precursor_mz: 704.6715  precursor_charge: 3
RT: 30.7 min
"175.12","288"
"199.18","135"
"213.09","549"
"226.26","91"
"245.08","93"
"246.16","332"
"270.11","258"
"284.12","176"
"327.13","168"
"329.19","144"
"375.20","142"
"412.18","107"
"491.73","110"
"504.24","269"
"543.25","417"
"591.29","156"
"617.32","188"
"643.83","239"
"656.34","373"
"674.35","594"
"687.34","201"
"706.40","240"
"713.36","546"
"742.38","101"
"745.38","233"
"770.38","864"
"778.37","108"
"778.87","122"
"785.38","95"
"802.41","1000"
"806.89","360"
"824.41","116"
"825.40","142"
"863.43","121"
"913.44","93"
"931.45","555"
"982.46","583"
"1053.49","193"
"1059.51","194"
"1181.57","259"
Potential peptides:
- RAAEDLGGPDAQEGAGLEEAR (near certain)
PTMs: none | Theoretical neutral mass: 2110.9879 Da | Mass error: +2.2 ppm | Bond coverage: 15 of 20 | Precursor neutral mass: 2110.993 Da | Residues the ladder does not order: R1-D5, P9-D10
Marked peaks: 802.41 (y8), 770.38 (b8), 674.35 (y6), 982.46 (b10), 931.45 (y9), 213.09 (int. PD), 713.36 (b7), 543.25 (b5), 656.34 (b6), 246.16 (y2), 175.12 (y1), 504.24 (y4), 1181.57 (b12), 270.11 (int. GPD), 745.38 (y7), 1059.51 (y10), 1053.49 (b11), 617.32 (y5), 284.12 (int. PDA), 327.13 (int. GGPD), 375.20 (y3), 491.73 (b10 2+), 412.18 (int. PDAQ), 742.38 (a8), 785.38 (y16 2+), 245.08 (int. ED), 913.44 (y9-H2O)

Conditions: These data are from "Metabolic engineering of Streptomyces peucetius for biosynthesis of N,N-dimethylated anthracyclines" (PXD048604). Species sampled: Streptomyces peucetius subsp. caesius. The peptides come from proteins digested with trypsin. The spectra come from Q Exactive HF, and fragmentation was by HCD.